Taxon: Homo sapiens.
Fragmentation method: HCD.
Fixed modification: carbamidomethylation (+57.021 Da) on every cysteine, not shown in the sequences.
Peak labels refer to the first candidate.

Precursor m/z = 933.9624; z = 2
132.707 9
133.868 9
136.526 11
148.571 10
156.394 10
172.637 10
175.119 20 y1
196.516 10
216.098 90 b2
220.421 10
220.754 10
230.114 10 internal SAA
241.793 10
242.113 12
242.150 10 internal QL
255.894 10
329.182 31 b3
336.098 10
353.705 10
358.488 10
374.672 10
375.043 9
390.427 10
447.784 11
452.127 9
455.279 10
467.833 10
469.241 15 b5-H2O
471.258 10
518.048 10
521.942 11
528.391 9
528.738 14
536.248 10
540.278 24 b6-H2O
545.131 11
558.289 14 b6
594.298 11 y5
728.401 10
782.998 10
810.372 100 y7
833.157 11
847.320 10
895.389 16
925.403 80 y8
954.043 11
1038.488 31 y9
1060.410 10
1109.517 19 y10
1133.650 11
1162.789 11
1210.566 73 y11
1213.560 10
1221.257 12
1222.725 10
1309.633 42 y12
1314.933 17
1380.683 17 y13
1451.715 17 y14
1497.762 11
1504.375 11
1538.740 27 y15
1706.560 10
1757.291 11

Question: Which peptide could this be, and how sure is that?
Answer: SQLSAAVTALN[Deamidated]SESNFAR
Match confidence: very strong

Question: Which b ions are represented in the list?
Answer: b2, b3 and b6.

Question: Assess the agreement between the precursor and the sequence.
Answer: The deviation from the calculated m/z of 933.9632 is -0.9 ppm.